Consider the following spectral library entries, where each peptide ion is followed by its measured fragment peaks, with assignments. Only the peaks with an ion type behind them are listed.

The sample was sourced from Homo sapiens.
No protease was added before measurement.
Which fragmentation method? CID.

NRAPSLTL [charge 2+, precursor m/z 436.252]
132.101 / 119 = y1, 233.149 / 368 = y2, 271.151 / 174 = b2, 328.222 / 140 = y3-H2O, 342.188 / 254 = b3, 361.698 / 359 = b7-H2O^2+, 370.704 / 999 = b7^2+, 526.269 / 101 = b5, 530.320 / 113 = y5, 601.355 / 191 = y6,
639.357 / 654 = b6
How sure: 0.95

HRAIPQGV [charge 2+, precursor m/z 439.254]
226.118 / 70 = internal PQ, 294.166 / 24 = b2, 352.203 / 267 = b6^2+, 380.713 / 177 = b7^2+, 382.211 / 22 = y4-H2O, 383.192 / 69 = y4-NH3, 400.219 / 795 = y4, 478.288 / 999 = b4, 513.304 / 21 = y5, 575.344 / 19 = b5,
703.400 / 46 = b6
How sure: 0.99